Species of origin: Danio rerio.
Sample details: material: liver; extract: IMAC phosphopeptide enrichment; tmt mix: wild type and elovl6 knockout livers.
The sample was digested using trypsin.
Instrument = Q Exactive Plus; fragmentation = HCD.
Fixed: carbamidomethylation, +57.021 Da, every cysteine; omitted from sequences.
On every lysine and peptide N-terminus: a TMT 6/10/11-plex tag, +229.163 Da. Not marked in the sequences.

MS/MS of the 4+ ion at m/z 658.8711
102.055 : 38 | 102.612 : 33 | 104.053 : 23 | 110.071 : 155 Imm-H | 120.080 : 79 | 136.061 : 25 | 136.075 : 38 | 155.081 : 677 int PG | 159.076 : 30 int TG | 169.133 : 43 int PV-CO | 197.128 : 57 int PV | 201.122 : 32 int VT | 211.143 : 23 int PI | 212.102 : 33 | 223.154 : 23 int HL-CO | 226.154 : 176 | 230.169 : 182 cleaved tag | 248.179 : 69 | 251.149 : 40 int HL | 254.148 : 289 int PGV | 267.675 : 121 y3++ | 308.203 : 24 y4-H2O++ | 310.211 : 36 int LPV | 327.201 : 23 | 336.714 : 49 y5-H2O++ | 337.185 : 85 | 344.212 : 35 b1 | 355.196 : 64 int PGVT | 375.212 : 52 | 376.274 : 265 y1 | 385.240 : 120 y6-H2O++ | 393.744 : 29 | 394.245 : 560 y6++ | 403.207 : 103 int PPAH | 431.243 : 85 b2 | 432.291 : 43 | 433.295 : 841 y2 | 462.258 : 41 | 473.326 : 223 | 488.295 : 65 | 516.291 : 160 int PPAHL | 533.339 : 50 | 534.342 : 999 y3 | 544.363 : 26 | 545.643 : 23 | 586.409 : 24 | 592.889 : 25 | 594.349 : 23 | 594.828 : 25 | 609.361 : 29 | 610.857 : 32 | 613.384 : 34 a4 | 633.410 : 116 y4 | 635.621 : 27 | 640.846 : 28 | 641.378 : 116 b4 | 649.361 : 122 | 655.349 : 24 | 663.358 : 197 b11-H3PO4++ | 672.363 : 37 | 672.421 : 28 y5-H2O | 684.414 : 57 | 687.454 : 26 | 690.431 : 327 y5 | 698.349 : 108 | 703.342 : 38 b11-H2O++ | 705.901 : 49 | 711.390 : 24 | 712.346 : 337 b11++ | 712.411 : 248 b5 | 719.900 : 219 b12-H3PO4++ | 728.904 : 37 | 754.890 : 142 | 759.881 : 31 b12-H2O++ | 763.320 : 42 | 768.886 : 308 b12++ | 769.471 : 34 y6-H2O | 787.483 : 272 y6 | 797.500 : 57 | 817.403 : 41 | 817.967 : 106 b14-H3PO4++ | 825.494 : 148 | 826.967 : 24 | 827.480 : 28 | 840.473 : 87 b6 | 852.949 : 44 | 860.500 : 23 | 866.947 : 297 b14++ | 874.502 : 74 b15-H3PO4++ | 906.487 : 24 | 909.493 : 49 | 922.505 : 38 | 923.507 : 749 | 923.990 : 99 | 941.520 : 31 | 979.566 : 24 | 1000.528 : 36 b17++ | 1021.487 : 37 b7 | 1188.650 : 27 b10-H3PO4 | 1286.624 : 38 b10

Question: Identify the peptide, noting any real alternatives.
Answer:
1) NSPIAQT[Phospho]PPAHLPVIPGVTGK 0.99

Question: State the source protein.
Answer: Eukaryotic translation initiation factor 4E-binding protein 2 (eif4ebp2, Q6NYL2), residues 60 to 80.